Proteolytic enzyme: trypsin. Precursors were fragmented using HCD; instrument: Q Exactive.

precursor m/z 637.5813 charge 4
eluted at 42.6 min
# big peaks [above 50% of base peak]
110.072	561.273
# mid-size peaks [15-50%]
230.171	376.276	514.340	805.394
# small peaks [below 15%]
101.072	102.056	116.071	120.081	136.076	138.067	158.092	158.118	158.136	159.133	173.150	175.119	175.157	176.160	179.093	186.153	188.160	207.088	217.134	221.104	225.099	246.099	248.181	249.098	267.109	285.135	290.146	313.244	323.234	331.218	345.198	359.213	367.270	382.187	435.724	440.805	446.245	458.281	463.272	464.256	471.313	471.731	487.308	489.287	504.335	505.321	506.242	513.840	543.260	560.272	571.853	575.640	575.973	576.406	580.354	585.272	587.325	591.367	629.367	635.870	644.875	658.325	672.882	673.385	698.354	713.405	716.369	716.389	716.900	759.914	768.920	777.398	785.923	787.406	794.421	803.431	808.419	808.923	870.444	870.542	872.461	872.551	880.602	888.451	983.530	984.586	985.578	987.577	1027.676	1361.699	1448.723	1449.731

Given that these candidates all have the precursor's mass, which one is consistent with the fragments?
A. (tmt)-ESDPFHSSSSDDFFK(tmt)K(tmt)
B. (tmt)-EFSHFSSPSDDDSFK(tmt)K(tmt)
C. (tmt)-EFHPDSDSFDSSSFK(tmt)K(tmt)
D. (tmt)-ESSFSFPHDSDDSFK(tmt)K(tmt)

Selected: A, (tmt)-ESDPFHSSSSDDFFK(tmt)K(tmt).

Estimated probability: 99%
Matched peaks: immonium E (102.056), immonium H (110.072), immonium F (120.081), HS-H2O internal (207.088), HS internal (225.099), whole tag (230.171), FH internal (285.135), a1 (331.218), b1 (359.213), y2++ (367.270), y1 (376.276), PFH internal (382.187), y3++ (440.805), b2 (446.245), b6++ (471.731), b7-H2O++ (506.242), y4++ (514.340), b3-H2O (543.260), b3 (561.273), y5++ (571.853), y6++ (629.367), b4 (658.325), y7++ (672.882), y7++ isotope (673.385), y9++ (759.914), a5 (777.398), y10-H2O++ (794.421), y10++ (803.431), b5 (805.394), y3 (880.602), y4 (1027.676)